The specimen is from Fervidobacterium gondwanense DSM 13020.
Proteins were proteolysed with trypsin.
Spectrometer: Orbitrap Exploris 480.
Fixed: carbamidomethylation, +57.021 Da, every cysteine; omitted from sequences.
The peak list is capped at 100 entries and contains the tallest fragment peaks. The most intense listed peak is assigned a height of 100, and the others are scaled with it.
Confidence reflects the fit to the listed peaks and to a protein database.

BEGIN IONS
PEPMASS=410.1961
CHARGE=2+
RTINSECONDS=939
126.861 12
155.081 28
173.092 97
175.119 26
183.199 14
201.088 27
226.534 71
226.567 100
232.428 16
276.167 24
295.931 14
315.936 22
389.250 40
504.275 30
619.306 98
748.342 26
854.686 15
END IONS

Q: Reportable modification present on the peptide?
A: None.

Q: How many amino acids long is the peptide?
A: 7 residues.

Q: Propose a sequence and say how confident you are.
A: AEDDLTR
Confidence in the match: 99%

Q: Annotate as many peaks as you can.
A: 619.306 (y5), 173.092 (a2), 389.250 (y3), 504.275 (y4), 201.088 (b2), 748.342 (y6), 175.119 (y1), 276.167 (y2)

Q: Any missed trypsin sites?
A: No missed sites.

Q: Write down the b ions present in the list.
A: b2.